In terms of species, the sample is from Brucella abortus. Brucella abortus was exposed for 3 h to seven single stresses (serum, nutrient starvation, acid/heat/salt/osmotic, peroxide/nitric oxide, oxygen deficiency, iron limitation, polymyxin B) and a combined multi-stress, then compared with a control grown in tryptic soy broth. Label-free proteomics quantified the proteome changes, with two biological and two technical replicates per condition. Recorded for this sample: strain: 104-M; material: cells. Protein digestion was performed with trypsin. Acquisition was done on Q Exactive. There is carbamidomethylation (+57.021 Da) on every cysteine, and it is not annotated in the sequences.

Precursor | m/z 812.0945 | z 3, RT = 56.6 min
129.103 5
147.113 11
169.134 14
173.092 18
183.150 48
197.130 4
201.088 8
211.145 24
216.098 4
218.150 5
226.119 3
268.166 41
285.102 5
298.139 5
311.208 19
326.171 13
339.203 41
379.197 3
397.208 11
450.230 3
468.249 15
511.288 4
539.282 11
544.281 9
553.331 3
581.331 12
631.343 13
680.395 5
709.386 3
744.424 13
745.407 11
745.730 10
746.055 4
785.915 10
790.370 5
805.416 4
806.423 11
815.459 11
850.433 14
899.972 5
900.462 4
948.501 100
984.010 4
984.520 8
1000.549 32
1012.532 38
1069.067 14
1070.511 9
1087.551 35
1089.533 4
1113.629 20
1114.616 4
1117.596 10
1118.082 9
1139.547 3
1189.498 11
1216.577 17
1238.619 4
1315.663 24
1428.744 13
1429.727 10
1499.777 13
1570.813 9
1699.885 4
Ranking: {"AEPLGAPVEAALVEPRPEENFAK": 0.99}
Elemental formula: C109H172N28O35 | Monoisotopic mass: 2433.2540 Da | Precursor error: +3.2 ppm | Source protein: Pole-organizing protein PopZ (BruAb1_0955, Q57DG7) | Protein positions: 138-160 | Order not fixed by the main ion series: A1-E2, P15-F21
Fragment ions:
y1-H2O: 129.103
y1: 147.113
PV-CO internal: 169.134
a2: 173.092
PL-CO internal: 183.150
PV internal: 197.130
b2: 201.088
PL internal: 211.145
y2: 218.150
GAP internal: 226.119
PLG internal: 268.166
b3: 298.139
PVE internal: 326.171
PLGA internal: 339.203
EPLG internal: 397.208
b5-H2O: 450.230
b5: 468.249
a6: 511.288
b6: 539.282
y9++: 544.281
PVEAAL internal: 581.331
y14++: 785.915
precursor-NH3+++: 806.423
y15++: 850.433
y16++: 899.972
y17++: 948.501
y18++: 984.010
y19++: 1012.532
y20++: 1069.067
y9-NH3: 1070.511
y9: 1087.551
y21++: 1117.596
y10: 1216.577
y11: 1315.663
y12: 1428.744
y13: 1499.777
y14: 1570.813
y15: 1699.885